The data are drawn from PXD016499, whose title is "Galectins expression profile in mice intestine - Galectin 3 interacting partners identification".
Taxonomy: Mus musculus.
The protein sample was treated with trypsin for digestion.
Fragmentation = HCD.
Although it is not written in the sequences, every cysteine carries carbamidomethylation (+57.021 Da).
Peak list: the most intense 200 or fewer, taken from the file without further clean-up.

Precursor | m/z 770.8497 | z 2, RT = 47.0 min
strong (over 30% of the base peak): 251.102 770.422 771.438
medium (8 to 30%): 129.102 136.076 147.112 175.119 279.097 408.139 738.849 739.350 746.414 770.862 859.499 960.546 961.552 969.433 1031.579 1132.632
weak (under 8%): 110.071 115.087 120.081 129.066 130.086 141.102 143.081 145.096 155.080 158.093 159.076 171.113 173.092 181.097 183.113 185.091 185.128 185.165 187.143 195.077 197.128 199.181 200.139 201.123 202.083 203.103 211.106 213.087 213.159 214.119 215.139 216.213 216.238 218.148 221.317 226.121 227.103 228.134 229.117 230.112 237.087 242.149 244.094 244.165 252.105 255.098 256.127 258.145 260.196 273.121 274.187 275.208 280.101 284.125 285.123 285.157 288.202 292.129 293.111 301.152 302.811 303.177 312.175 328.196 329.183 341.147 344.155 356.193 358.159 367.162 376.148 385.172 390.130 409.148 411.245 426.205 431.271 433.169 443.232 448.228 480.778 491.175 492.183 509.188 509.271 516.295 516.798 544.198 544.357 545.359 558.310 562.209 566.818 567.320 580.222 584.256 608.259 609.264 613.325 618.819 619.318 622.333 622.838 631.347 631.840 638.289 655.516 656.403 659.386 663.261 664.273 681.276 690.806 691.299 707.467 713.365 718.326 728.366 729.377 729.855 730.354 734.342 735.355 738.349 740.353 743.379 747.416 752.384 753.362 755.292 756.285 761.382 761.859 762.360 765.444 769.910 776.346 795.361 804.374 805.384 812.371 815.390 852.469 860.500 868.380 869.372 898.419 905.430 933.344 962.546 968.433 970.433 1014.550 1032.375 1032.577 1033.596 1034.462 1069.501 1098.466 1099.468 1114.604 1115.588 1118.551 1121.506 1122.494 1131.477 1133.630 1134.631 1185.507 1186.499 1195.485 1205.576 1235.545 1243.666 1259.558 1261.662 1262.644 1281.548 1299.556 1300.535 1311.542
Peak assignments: y_1 +R at 175.119 | y_2 +L at 288.202 | y_3 +C at 448.228 | y_4 +C at 608.259 | y_5 +M[+15.9949] at 755.292 | y_6 +L at 868.380 | y_7 +T at 969.433 | y_8 +E at 1098.466 | y_9 +S at 1185.507 | y_10 +N at 1299.556 | b_2 +AA at 143.081 | b_3 +V at 242.149 | b_4 +N at 356.193 | b_5 +S at 443.232 | y_1-NH3 at 158.093 | y_7-CH4SO at 905.430 | y_9-CH4SO at 1121.506 | y_9-H2O²⁺ at 584.256 | y_10-CH4SO at 1235.545 | y_10-H2O at 1281.548 | y_11-H2O²⁺ at 690.806 | y_11-NH3²⁺ at 691.299 | b_5-NH3 at 426.205 | a_2 at 115.087 | a_4 at 328.196 | p-CH4SO²⁺ at 738.849 | y_4 M+1 at 609.264 | p-CH4SO²⁺ M+1 at 739.350 | y_7 M+1 at 970.433 | y_8 M+1 at 1099.468
Putative peptide: AAVNSETLM[+15.9949]CCLR
Est. probability: 99%
Modifications: oxidation on M9
Matched intensity: 15%
From protein: Pyrethroid hydrolase Ces2e (Ces2e, Q8BK48)
Location: 281-293
Measured neutral mass: 1539.685 Da
Termini: one end was not made by the enzyme
Order not shown by the fragments: none